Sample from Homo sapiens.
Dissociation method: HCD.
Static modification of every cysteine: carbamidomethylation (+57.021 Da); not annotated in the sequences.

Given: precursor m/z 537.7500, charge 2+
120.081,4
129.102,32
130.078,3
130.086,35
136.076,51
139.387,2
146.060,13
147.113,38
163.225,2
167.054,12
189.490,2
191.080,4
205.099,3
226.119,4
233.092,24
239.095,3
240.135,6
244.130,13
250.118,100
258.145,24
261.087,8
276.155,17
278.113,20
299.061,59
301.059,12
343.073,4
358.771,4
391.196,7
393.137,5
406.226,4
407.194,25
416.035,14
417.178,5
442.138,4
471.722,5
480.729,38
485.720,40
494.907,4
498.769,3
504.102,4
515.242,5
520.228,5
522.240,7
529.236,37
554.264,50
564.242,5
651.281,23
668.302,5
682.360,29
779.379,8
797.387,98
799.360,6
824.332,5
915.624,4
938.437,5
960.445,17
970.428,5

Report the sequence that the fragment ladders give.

At charge 2+, a precursor m/z of 537.7500 gives a neutral mass of 1073.485 Da.

The y series goes from the C-terminus, and its starting value is water plus a proton (19.018):
y1 147.113: +128.095 = K
y2 276.155: +129.042 = E
y3 407.194: +131.039 = M
y4 554.264: +147.070 = F
y5 682.360: +128.096 = K
y6 797.387: +115.027 = D
y7 960.445: +163.058 = Y
From the final y ion to the whole peptide (MH+): 114.05 = N

b series, read from the N-terminus, starting from a proton (1.007):
b2 278.113: +277.106 = possibly N + Y (order not shown)
b3 393.137: +115.024 = D
b5 668.302: +275.165 = possibly F + K (order not shown)
From the last b ion to the whole peptide (MH+ - H2O): 388.18 = a stretch that the mass alone does not identify

For the matched peptide, NYDKFMEK, the calculated mass is 1073.485 Da.

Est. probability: 99%
Identified fragments: 147.113 -> y1 +K, 276.155 -> y2 +E, 407.194 -> y3 +M, 554.264 -> y4 +F, 682.360 -> y5 +K, 797.387 -> y6 +D, 960.445 -> y7 +Y, 480.729 -> y7++, 278.113 -> b2 +NY, 393.137 -> b3 +D, 668.302 -> b5 +KF, 129.102 -> y1-H2O, 130.086 -> y1-NH3, 258.145 -> y2-H2O, 779.379 -> y6-H2O, 471.722 -> y7-H2O++, 261.087 -> b2-NH3, 651.281 -> b5-NH3, 250.118 -> a2, 529.236 -> precursor-NH3++, 244.130 -> internal DK, 391.196 -> internal DKF, 522.240 -> internal DKFM, 120.081 -> imm F, 136.076 -> imm Y